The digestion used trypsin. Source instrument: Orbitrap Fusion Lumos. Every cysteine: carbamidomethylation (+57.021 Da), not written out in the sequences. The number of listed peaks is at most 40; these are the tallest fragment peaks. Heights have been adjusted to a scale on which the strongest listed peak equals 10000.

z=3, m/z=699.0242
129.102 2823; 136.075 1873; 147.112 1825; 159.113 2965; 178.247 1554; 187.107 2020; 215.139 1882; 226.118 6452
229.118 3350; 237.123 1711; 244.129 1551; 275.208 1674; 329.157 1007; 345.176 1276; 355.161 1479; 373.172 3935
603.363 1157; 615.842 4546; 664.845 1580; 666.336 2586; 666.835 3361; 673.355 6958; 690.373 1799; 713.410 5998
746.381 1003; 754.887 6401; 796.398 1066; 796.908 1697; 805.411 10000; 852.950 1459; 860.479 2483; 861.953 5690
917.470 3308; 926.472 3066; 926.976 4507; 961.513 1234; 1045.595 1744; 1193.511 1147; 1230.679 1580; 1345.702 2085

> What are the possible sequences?
GSVEITYN(deam)GQGKFPGHFKK
ID confidence: confident
Alternative assignments: none found

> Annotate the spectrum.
[(147.112, "y1"), (275.208, "y2"), (713.410, "y6"), (860.479, "y7"), (1045.595, "y9"), (1230.679, "y11"), (615.842, "y11 2+"), (1345.702, "y12"), (673.355, "y12 2+"), (754.887, "y13 2+"), (805.411, "y14 2+"), (861.953, "y15 2+"), (926.472, "y16 2+"), (244.129, "b3"), (373.172, "b4"), (129.102, "y1-H2O"), (664.845, "y12-NH3 2+"), (796.398, "y14-H2O 2+"), (852.950, "y15-H2O 2+"), (917.470, "y16-H2O 2+"), (226.118, "b3-H2O"), (355.161, "b4-H2O"), (345.176, "a4"), (159.113, "SV-CO internal"), (187.107, "SV internal"), (215.139, "IT internal"), (229.118, "VE internal"), (136.075, "imm. Y"), (926.976, "y16 2+ M+1")]

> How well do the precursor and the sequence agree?
Since the calculated m/z is 699.0251, the error works out to -1.3 ppm.

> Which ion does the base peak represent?
What appears at m/z 805.411 is y14 2+, namely the last 14 residues (TYNGQGKFPGHFKK), charge 2+.